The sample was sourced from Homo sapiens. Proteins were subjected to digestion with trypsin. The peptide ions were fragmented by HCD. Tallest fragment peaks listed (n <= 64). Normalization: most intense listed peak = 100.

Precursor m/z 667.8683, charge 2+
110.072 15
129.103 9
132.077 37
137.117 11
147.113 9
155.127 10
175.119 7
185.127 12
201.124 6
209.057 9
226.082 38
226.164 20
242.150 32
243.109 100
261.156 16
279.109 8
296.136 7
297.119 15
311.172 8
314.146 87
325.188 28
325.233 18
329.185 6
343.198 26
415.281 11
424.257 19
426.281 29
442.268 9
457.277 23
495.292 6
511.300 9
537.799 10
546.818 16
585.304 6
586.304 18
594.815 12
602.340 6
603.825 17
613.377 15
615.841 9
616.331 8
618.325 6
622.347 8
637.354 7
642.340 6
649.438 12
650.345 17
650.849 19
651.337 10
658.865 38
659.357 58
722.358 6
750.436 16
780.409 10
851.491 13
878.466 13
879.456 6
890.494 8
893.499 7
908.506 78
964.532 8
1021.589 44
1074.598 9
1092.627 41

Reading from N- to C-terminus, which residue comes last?
Lysine, symbol K.

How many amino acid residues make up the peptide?
A total of 12 residues.

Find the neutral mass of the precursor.
M = (m/z − 1.00728) × 2 = 1333.722 Da.

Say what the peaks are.
y1 (147.113) | y2 (261.156) | y4 (457.277) | y5 (613.377) | y6 (750.436) | y7 (851.491) | y8 (908.506) | y9 (1021.589) | y9^2+ (511.300) | y10 (1092.627) | y10^2+ (546.818) | b2 (243.109) | b3 (314.146) | b6 (585.304) | b7 (722.358) | b8 (878.466) | b10^2+ (537.799) | b11^2+ (594.815) | y1-H2O (129.103) | y3-NH3 (343.198) | y8-H2O (890.494) | y11-NH3^2+ (602.340) | b2-NH3 (226.082) | b3-H2O (296.136) | b3-NH3 (297.119) | b11-NH3^2+ (586.304) | parent-H2O^2+ (658.865) | parent-NH3^2+ (659.357) | internal-AL (185.127) | internal-ALG (242.150) | internal-PVN (311.172) | Imm-H (110.072)

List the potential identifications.
NQALGTHRPVNK - 0.99

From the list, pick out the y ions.
y1, y2, y4, y5, y6, y7, y8, y9 and y10.

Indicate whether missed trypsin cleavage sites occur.
No missed sites.

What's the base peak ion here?
What appears at m/z 243.109 is b2, namely the first 2 residues (NQ), charge 1+.